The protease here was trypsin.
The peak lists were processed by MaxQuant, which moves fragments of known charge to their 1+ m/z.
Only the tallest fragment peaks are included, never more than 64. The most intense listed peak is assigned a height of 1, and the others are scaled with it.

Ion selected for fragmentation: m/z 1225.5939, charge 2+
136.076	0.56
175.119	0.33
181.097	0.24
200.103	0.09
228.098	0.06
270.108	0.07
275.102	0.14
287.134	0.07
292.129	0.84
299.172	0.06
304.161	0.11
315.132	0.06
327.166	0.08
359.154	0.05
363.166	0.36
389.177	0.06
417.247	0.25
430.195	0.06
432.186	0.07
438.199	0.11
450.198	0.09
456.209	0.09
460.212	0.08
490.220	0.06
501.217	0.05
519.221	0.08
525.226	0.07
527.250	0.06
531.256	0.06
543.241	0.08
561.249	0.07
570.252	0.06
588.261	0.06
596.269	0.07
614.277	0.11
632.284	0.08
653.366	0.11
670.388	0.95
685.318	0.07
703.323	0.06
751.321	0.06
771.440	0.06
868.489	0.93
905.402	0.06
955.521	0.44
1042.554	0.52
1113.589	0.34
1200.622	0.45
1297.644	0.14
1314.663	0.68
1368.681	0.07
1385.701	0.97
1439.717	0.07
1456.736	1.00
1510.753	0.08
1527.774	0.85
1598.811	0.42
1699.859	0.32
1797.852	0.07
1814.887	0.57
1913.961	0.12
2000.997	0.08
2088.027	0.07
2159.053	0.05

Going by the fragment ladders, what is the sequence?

Precursor m/z 1225.5939, charge 2+, neutral mass 2449.173 Da.

Reading the y ions from the C-terminus, with water plus a proton (19.018) as the start:
y1 175.119: +156.101 = R
y2 304.161: +129.042 = E
y3 417.247: +113.086 = L/I
y? 670.388: +253.141 = possibly P + R
y? 771.440: +101.052 = T
y? 868.489: +97.049 = P
y? 955.521: +87.032 = S
y? 1042.554: +87.033 = S
y? 1113.589: +71.035 = A
y? 1200.622: +87.033 = S
y? 1314.663: +114.041 = N
y? 1385.701: +71.038 = A
y? 1456.736: +71.035 = A
y? 1527.774: +71.038 = A
y? 1598.811: +71.037 = A
y? 1699.859: +101.048 = T
y? 1814.887: +115.028 = D
y? 1913.961: +99.074 = V
y? 2000.997: +87.036 = S
y? 2088.027: +87.030 = S
y? 2159.053: +71.026 = A
From the last y ion to the intact peptide (MH+): 291.13 = possibly Q + Y

b series, N-terminal residue first, counted from a proton (1.007):
b2 292.129: +291.122 = possibly Q + Y
b3 363.166: +71.037 = A
b4 450.198: +87.032 = S
b? 751.321: +301.123 = possibly D + W

Reading, N- to C-terminus: {291.122}ASSVDTAAAANSASSPT{253.141}LER (unresolved stretches are given as masses). L is written for L/I.

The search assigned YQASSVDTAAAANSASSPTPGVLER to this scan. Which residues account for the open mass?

YQ accounts for the 291.122 gap (calc. 291.122).
PGV accounts for the 253.141 gap (calc. 253.143).
The peptide's calculated mass is 2449.172 Da.

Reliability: very strong
Fragment assignments:
175.119,y1
304.161,y2
417.247,y3
670.388,y6
771.440,y7
868.489,y8
955.521,y9
1042.554,y10
1113.589,y11
1200.622,y12
1314.663,y13
1385.701,y14
1456.736,y15
1527.774,y16
1598.811,y17
1699.859,y18
1814.887,y19
1913.961,y20
2000.997,y21
2088.027,y22
2159.053,y23
292.129,b2
363.166,b3
450.198,b4
751.321,b7
287.134,y2-NH3
653.366,y6-NH3
1297.644,y13-NH3
1368.681,y14-NH3
1439.717,y15-NH3
1510.753,y16-NH3
1797.852,y19-NH3
275.102,b2-NH3
432.186,b4-H2O
519.221,b5-H2O
905.402,b9-H2O
200.103,internal QA
359.154,internal DTAA
136.076,Y immonium